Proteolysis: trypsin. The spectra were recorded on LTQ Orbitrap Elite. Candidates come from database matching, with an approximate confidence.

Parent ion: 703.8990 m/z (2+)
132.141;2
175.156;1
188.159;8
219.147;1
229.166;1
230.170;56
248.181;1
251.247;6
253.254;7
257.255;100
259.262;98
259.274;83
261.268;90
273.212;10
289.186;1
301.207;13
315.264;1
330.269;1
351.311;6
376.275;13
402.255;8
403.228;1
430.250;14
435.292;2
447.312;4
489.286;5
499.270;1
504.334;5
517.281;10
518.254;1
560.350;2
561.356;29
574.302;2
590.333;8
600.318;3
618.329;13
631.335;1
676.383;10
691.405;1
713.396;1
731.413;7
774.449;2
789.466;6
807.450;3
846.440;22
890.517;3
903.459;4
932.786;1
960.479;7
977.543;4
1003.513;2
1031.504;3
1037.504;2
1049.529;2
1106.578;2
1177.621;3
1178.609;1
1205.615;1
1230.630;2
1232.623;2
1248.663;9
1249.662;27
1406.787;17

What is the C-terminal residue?
Lysine, symbol K.

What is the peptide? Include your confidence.
[TMT6plex]-AESTLDGGAK[TMT6plex]
Confidence: almost certain, 99%
Runners-up: none

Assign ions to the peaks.
cleaved tag (230.170) | y4 (561.356) | b6 (846.440) | p (1406.787) | b2 (430.250) | b4 (618.329) | b1 (301.207) | y1 (376.275) | a1 (273.212) | y5 (676.383) | b3 (517.281) | a4 (590.333) | a2 (402.255) | b5 (731.413) | b8 (960.479) | y6 (789.466) | y3 (504.334) | b7 (903.459) | y8 (977.543) | y2 (447.312) | b4-H2O (600.318) | y7 (890.517) | y9 (1106.578) | b3-H2O (499.270) | b5-H2O (713.396)

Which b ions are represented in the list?
b1, b2, b3, b4, b5, b6, b7 and b8.

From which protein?
Lysosome-associated membrane glycoprotein 5 (MGAL_10B004099, A0A8B6HCL9), residues 51 to 60.

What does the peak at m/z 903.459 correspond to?
The peak at m/z 903.459 comes from b7, that is, the first 7 residues (AESTLDG), charge 1+.